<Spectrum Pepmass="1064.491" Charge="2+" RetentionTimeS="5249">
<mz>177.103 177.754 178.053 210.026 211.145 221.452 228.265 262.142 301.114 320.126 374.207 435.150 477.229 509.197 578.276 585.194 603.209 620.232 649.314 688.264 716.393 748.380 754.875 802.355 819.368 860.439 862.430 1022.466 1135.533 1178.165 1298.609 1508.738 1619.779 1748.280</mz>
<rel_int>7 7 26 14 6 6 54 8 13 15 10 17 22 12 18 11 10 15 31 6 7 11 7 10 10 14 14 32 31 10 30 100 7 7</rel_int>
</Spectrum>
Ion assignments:
- 211.145: PL internal
- 301.114: DGQ internal
- 320.126: b3
- 374.207: PLY internal
- 435.150: b4
- 477.229: y4
- 578.276: y5
- 603.209: b6-NH3
- 620.232: b6
- 649.314: y6
- 748.380: y7
- 754.875: y13^2
- 862.430: y8
- 1022.466: y9
- 1135.533: y10
- 1298.609: y11
- 1508.738: y13
- 1619.779: y14-NH3
Proposed sequence: DGFDGQPLYLC(+57.02)NVATSNEK - very high
Formula: C91H138N24O33S
Calculated mass: 2126.9579 Da
Matched intensity: 65%
Cleavages seen: 11 of 18
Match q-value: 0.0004
Source protein: N-acetyltransferase domain-containing protein (DBV15_00577, A0A4S2KXM1)
Location: 180-198
Observed mass: 2126.967 Da

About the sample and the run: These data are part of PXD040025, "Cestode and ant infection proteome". Derived from Temnothorax nylanderi. Cleavage enzyme: trypsin. Recorded with HCD fragmentation (instrument: Q Exactive HF).